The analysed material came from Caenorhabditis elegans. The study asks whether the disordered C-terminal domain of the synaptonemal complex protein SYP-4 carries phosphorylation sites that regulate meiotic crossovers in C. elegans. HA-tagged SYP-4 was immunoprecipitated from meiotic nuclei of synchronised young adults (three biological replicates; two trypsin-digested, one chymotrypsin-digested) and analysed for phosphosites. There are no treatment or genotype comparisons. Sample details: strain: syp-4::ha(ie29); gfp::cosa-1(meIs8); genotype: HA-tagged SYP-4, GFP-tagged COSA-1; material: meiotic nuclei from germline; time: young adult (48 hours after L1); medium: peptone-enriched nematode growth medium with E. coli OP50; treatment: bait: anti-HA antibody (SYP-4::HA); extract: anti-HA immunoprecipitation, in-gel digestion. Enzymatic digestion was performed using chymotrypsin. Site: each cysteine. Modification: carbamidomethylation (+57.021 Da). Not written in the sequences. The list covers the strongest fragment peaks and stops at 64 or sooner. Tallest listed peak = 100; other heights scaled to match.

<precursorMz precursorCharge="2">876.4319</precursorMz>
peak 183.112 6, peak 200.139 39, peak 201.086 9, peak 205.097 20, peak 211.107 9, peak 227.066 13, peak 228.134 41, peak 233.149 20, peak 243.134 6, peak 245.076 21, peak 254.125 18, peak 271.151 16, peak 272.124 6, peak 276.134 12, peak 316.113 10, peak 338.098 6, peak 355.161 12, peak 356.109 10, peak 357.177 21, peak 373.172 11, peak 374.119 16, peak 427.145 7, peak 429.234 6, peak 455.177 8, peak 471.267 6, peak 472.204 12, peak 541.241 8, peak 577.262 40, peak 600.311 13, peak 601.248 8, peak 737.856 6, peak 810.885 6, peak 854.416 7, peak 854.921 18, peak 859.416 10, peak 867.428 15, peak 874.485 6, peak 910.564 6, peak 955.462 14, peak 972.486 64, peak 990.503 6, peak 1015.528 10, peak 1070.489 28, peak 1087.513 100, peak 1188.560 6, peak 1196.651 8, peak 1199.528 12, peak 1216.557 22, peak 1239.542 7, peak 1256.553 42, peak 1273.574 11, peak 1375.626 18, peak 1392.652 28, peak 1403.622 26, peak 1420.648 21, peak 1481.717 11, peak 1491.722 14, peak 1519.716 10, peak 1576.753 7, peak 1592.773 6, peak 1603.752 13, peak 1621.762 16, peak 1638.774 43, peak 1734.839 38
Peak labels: y2 = 233.149, y13 = 1481.717, b2 = 271.151, b4 = 471.267, b5 = 600.311, b7(2+) = 429.234, b8 = 972.486, b9 = 1087.513, b10 = 1216.557, b11 = 1273.574, b12 = 1420.648, b13 = 1519.716, b14(2+) = 810.885, b2-17 = 254.125, b8-17 = 955.462, b9-17 = 1070.489, b10-17 = 1199.528, b11-17 = 1256.553, b12-17 = 1403.622, a10 = 1188.560, a12 = 1392.652, a13 = 1491.722, prec-18(2+) = 867.428, int(GF) = 205.097, int(DE-18) = 227.066, int(DE) = 245.076
Ranked matches:
1) NRISERTDDEGFVTL | 0.99
Mods: none; Elemental formula: C73H118N22O28; Theoretical neutral mass: 1750.8486 Da; Source protein: Nucleoporin Nup54 alpha-helical domain-containing protein (npp-1, Q9U3B9); Location: 318-332; Protein's organism: Caenorhabditis elegans; Precursor neutral mass: 1750.849 Da; Residues the ladder does not order: N1-R2, I3-S4, R6-T7